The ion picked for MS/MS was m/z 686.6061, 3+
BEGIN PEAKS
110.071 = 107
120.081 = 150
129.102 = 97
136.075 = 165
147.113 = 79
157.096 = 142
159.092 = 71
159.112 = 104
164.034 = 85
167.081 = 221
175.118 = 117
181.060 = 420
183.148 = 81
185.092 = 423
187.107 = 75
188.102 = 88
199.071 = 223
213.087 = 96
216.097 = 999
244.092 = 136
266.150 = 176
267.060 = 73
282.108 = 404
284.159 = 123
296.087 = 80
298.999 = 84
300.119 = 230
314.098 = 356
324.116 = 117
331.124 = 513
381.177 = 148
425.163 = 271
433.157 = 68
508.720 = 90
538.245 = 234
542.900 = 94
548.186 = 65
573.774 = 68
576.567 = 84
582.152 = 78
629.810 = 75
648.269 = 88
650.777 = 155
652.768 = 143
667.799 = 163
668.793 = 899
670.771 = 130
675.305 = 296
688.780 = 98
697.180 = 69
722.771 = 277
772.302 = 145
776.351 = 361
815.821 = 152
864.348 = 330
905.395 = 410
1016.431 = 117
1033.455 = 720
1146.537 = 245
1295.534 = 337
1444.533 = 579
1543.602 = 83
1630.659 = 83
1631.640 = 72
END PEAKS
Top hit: SQDPSVC(+45.99)C(+45.99)IQETHLTC(+45.99)R - 0.99
Theoretical neutral mass: 2056.7967 Da
From protein: LINE-1 retrotransposable element ORF2 protein (O00370)
Protein positions: 33-49
Measured neutral mass: 2056.796 Da
Residues whose order the peaks leave open: S1-Q2
Ions assigned: {"b2": 216.097, "y8": 1033.455, "y11": 1444.533, "b3": 331.124, "internal-PS": 185.092, "y7": 905.395, "internal-DPS-H2O": 282.108, "y6": 776.351, "b3-NH3": 314.098, "y10": 1295.534, "y14^2+": 864.348, "y5": 675.305, "y11^2+": 722.771, "y3": 425.163, "y9": 1146.537, "y4": 538.245, "internal-DPS": 300.119, "b2-NH3": 199.071, "internal-PS-H2O": 167.081, "internal-PSV-H2O": 266.150, "y13^2+": 815.821, "y12^2+": 772.302, "internal-PS-CO": 157.096, "internal-QD": 244.092, "internal-PSV": 284.159, "y8-NH3": 1016.431, "y1": 175.118, "y2": 324.116, "imm(H)": 110.071, "internal-SV-CO": 159.112, "y3^2+": 213.087, "y8-NH3^2+": 508.720, "a2": 188.102, "y10^2+": 648.269, "y14^3+": 576.567, "internal-C(+45.99)C(+45.99)": 298.999, "y12": 1543.602, "internal-PSVC(+45.99)C(+45.99)": 582.152, "internal-SV": 187.107, "internal-PSVC(+45.99)": 433.157, "y9^2+": 573.774}

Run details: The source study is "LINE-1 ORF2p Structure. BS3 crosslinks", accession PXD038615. Organism: Homo sapiens. Conditions of this sample: material: purified full-length ORF2p protein; treatment: BS3 cross-linker. The peptides come from proteins digested with trypsin. Precursors were fragmented using HCD; instrument: Orbitrap Exploris 480.